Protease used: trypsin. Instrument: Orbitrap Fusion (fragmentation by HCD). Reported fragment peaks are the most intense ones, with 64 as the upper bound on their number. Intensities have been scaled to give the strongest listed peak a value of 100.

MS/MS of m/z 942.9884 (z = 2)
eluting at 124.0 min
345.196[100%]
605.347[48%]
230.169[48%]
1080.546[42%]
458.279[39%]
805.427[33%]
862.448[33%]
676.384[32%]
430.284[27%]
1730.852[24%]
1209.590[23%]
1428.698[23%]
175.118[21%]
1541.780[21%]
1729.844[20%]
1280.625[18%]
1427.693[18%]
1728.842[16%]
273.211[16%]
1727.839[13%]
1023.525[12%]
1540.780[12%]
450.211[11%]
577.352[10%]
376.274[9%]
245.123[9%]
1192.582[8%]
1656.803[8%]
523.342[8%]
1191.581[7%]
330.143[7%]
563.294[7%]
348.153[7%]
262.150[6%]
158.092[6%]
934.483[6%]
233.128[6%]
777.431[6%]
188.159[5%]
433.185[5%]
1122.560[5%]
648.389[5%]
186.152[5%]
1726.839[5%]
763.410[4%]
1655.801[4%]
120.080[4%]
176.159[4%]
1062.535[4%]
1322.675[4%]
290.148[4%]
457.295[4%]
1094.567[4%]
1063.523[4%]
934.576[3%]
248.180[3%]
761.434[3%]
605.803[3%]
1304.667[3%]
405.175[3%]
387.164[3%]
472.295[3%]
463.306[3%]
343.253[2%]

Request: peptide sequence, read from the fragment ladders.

Neutral precursor mass: 1883.962 Da, from m/z 942.9884 at charge 2+.

y ions: C-terminus first, starting mass water plus a proton (19.018):
y1 175.118: +156.100 = R
y2 262.150: +87.032 = S
y4 450.211: +188.061 = a gap (could be G + M, or S + T, in either order)
y5 563.294: +113.083 = L/I
y7 763.410: +200.116 = a gap (could be L/I + S, or T + V, in either order)
y9 1023.525: +260.115 = a gap (could be L/I + M(+15.99), or P + Y, in either order)
y10 1080.546: +57.021 = G
y12 1280.625: +200.079 = a gap (could be A + E, or C + P, in either order)
y13 1427.693: +147.068 = F
y14 1540.780: +113.087 = L/I
From the final y ion to the full peptide (MH+): 344.19 = D with the terminal +229.16

Reading from the N-terminal end, the b series starts at a proton (1.007):
b1 345.196: +344.189 = D with the terminal +229.16
b2 458.279: +113.083 = L/I
b3 605.347: +147.068 = F
b4 676.384: +71.037 = A
b5 805.427: +129.043 = E
b6 862.448: +57.021 = G
b8 1122.560: +260.112 = a gap (could be L/I + M(+15.99), or P + Y, in either order)
b9 1209.590: +87.030 = S
b10 1322.675: +113.085 = L/I

What the steps support is [TMT6plex]-DLFAEG[gap 260.112]SLL[gap 188.061]SR; they leave the rest open. L = Leu or Ile.

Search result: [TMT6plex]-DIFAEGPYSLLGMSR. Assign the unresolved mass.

260.112: PY, 260.116 by calculation
188.061: GM, 188.062 by calculation
The whole peptide comes to 1883.965 Da, against 1883.962 measured.

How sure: 99%
Labelled peaks:
mz,ion
175.118,y1 +R
262.150,y2 +S
450.211,y4 +GM
563.294,y5 +L
763.410,y7 +SL
1023.525,y9 +PY
1080.546,y10 +G
1280.625,y12 +AE
1427.693,y13 +F
1540.780,y14 +I
345.196,b1 +[TMT6plex]-D
458.279,b2 +I
605.347,b3 +F
676.384,b4 +A
805.427,b5 +E
862.448,b6 +G
1122.560,b8 +PY
1209.590,b9 +S
1322.675,b10 +L
158.092,y1-NH3
245.123,y2-NH3
433.185,y4-NH3
1062.535,y10-H2O
1063.523,y10-NH3
1191.581,b9-H2O
1304.667,b10-H2O
430.284,a2
577.352,a3
648.389,a4
777.431,a5
1094.567,a8
330.143,int(FAE-H2O)
348.153,int(FAE)
405.175,int(FAEG)
120.080,imm(F)
230.169,cleaved tag
1192.582,b9-H2O+i
1428.698,y13+i
1541.780,y14+i